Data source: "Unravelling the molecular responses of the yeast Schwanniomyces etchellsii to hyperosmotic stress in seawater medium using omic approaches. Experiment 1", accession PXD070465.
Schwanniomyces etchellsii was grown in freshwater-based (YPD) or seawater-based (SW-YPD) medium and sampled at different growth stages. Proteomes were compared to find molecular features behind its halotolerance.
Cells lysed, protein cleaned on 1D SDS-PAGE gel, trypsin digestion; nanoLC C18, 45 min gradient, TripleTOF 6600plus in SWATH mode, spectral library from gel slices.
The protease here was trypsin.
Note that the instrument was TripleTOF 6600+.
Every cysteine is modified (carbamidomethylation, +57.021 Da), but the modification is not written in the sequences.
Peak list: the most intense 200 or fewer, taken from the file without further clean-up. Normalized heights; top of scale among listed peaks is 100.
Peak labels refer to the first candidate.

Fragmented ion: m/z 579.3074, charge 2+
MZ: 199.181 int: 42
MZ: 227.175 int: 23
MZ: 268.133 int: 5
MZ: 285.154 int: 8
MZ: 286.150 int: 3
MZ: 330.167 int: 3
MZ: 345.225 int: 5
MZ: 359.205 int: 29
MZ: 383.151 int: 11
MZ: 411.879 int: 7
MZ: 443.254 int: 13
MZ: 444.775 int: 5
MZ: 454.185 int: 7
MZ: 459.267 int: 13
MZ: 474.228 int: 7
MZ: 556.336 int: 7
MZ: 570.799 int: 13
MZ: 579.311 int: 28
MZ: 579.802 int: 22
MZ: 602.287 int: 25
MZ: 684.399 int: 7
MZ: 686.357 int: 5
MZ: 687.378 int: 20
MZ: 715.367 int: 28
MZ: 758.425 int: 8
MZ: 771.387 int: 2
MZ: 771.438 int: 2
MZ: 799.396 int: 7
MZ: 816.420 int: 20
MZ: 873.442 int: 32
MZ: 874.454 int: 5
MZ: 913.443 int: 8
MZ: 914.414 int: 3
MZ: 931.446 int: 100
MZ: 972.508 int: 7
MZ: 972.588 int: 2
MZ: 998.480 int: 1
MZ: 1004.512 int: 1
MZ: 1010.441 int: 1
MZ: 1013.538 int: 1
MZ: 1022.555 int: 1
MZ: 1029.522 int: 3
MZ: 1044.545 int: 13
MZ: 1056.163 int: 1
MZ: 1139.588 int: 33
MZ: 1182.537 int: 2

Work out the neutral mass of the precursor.
1156.600 Da. Working: subtract the proton mass 1.00728 from the m/z, then multiply by 2.

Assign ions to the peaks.
359.21: y3 +PSR | 474.23: y4 +D | 602.29: y5 +Q | 715.37: y6 +L | 816.42: y7 +T | 931.45: y8 +D | 1044.55: y9 +L | 227.18: b2 +LL | 443.25: b4 +DT | 556.34: b5 +L | 684.40: b6 +Q | 799.40: y7-NH3 | 913.44: y8-H2O | 914.41: y8-NH3 | 199.18: a2 | 570.80: prec-NH3^2 | 579.31: prec^2 | 330.17: internal-LDT

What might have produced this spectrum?
LLDTLQDPSR (high)

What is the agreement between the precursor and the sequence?
The expected m/z is 579.3117, making the error -7.4 ppm.

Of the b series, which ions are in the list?
b2, b4, b5 and b6.

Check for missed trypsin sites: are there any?
None were missed.

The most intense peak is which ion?
For m/z 931.446, the assignment is y8: the last 8 residues (DTLQDPSR), charge 1+.